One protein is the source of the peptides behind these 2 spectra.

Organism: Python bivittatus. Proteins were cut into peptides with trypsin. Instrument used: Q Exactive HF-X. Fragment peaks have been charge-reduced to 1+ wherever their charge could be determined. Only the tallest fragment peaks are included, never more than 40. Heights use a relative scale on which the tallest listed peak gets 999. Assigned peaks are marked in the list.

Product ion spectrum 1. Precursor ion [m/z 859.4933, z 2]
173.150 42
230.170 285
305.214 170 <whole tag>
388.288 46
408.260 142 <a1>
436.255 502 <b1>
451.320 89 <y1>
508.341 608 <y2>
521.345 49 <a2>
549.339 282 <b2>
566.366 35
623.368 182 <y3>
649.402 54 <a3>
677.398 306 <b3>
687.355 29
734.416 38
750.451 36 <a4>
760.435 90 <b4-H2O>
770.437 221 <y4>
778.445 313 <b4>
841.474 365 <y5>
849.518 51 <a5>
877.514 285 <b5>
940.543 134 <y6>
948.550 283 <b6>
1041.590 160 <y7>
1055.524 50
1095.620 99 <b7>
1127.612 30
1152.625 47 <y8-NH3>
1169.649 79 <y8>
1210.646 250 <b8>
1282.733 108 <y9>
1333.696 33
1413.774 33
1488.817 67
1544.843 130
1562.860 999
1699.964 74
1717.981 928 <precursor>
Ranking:
  (+304.21)-MLQTVAFDGK(+304.21) (99%)

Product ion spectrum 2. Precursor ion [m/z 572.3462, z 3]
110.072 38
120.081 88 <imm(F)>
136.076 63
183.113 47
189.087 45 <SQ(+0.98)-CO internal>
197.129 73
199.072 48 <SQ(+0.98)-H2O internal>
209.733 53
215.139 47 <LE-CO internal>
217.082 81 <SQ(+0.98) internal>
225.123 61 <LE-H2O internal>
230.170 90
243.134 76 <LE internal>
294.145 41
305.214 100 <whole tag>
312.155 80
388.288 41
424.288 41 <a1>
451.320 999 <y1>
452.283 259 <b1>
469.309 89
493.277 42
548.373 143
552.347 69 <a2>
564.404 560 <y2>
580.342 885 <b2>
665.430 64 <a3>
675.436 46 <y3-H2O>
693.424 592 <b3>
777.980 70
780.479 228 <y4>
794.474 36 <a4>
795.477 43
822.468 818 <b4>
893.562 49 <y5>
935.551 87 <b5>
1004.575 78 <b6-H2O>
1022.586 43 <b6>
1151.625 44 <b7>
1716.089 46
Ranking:
  (+304.21)-FQLELSQ(+0.98)IK(+304.21) (99%)

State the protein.
Myosin heavy chain, cardiac muscle isoform isoform X3 (LOC103050634, A0A9F2QWV4).